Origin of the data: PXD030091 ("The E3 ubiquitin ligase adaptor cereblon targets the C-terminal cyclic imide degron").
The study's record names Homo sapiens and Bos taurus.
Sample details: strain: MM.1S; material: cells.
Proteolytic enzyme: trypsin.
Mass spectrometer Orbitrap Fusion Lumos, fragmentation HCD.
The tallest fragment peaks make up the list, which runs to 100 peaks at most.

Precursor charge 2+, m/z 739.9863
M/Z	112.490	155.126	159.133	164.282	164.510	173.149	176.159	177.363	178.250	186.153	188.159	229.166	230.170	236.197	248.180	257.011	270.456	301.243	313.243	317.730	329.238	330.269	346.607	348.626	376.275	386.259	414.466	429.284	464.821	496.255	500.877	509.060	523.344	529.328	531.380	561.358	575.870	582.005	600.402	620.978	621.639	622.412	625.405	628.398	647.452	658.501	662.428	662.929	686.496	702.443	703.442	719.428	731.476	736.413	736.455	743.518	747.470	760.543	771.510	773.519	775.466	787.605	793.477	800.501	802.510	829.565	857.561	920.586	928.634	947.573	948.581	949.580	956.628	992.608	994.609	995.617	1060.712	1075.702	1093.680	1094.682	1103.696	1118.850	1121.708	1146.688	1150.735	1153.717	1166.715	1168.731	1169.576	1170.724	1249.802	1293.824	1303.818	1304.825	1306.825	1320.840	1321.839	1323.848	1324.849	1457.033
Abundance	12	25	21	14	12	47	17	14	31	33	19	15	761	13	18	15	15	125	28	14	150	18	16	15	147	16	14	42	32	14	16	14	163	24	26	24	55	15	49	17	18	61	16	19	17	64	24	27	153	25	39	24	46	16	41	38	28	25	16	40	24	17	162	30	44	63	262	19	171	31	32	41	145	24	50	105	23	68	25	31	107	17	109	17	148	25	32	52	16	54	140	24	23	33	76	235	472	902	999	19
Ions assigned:
* 230.17 = intact tag
* 301.24 = a_1
* 329.24 = b_1
* 376.28 = y_1
* 429.28 = b_4++
* 523.34 = y_2
* 529.33 = K[+229.1629]GN internal
* 575.87 = y_6++
* 622.41 = y_3
* 628.40 = K[+229.1629]GNV internal
* 658.50 = a_2
* 686.50 = b_2
* 719.43 = y_4-NH3
* 731.48 = p-NH3++
* 736.46 = y_4
* 743.52 = b_3
* 793.48 = y_5
* 829.57 = a_4
* 857.56 = b_4
* 928.63 = a_5
* 956.63 = b_5
* 1075.70 = a_6
* 1103.70 = b_6
* 1150.74 = y_6
Ranking:
- [+229.1629]-VK[+229.1629]GNVFK[+229.1629]	0.99
Modified residues: a TMT 6/10/11-plex tag on the N-terminus, a TMT 6/10/11-plex tag on K2 and a TMT 6/10/11-plex tag on K7 | Cleavages seen: 6 of 6 | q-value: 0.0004 | Organism: Homo sapiens